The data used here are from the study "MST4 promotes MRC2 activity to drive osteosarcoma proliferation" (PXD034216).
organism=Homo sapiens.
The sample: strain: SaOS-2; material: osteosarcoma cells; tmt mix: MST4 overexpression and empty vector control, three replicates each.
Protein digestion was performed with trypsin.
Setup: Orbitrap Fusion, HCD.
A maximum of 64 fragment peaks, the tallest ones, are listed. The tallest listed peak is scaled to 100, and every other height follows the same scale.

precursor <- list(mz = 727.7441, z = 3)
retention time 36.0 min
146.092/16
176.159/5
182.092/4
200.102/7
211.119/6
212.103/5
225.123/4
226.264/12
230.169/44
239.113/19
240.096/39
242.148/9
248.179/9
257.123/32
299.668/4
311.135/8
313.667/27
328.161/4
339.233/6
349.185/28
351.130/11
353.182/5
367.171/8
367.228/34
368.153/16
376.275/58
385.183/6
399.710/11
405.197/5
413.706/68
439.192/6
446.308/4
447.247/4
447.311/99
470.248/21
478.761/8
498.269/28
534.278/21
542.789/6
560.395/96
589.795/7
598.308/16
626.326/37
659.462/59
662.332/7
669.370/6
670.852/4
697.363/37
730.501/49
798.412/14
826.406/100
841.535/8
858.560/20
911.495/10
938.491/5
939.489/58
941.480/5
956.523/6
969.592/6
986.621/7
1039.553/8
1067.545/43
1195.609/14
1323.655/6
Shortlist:
#1 [TMT6plex]-HMQAELQQQQAVLAK[TMT6plex] | secure, 99%
Mods: a TMT 6/10/11-plex tag on the N-terminus and a TMT 6/10/11-plex tag on K15 | Theoretical neutral mass: 2180.2142 Da | Precursor error: -1.7 ppm | Backbone bonds with an ion: 14 of 14 | Species: Homo sapiens | Observed mass: 2180.210 Da
Interpreted peaks:
internal QA: 200.10
whole tag: 230.17
internal LQ: 242.15
internal QQ: 257.12
b3^2: 313.67
internal QQA: 328.16
a1: 339.23
b4^2: 349.19
b1: 367.23
y1: 376.28
internal QQQ: 385.18
b5-NH3^2: 405.20
b5^2: 413.71
y2: 447.31
b6^2: 470.25
b2: 498.27
b7^2: 534.28
y3: 560.40
b8-NH3^2: 589.80
b8^2: 598.31
b3: 626.33
y4: 659.46
b9^2: 662.33
a4: 669.37
b4: 697.36
y5: 730.50
a5: 798.41
b5: 826.41
y6-NH3: 841.54
y6: 858.56
a6: 911.50
b6: 939.49
y7-NH3: 969.59
y7: 986.62
a7: 1039.55
b7: 1067.55
b8: 1195.61
b9: 1323.66